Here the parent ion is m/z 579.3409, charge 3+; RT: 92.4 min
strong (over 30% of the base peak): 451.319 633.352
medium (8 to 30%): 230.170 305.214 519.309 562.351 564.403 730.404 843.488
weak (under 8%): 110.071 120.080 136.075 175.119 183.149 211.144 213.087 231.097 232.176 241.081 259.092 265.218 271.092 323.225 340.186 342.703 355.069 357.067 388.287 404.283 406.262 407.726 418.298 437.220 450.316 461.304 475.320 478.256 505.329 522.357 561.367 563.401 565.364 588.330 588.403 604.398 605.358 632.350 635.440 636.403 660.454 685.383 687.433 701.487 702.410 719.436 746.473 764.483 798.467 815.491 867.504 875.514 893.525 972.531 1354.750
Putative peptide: [+304.2071]-VDNPLEEAIK[+304.2071], 0.99
Elemental formula: C65[13C]14H132N14[15N]4O24; Calculated mass: 1735.0013 Da; Mass error: -0.2 ppm; Bonds covered: 9 of 9; Protein: N-alpha-acetyltransferase 16, NatA auxiliary subunit (Naa16, Q9DBB4); Measured neutral mass: 1735.001 Da
Assigned peaks: 451.319: y1 | 564.403: y2 | 635.440: y3 | 764.483: y4 | 893.525: y5 | 404.283: b1 | 519.309: b2 | 633.352: b3 | 730.404: b4 | 843.488: b5 | 972.531: b6 | 746.473: y4-H2O | 875.514: y5-H2O | 605.358: a3 | 702.410: a4 | 815.491: a5 | 183.149: internal PL-CO | 211.144: internal PL | 231.097: internal EE-CO | 241.081: internal EE-H2O | 259.092: internal EE | 340.186: internal PLE | 305.214: cleaved tag

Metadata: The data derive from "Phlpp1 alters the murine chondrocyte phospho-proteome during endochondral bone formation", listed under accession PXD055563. Sampled organism(s): Mus musculus. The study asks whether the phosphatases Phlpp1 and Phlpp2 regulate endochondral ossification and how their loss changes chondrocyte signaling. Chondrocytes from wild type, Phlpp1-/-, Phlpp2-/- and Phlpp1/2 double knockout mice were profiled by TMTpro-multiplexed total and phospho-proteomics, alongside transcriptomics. Sample conditions: material: chondrocytes; extract: total protein (unenriched); fraction: 10. Digest: trypsin. Acquisition was done on Orbitrap Fusion Lumos.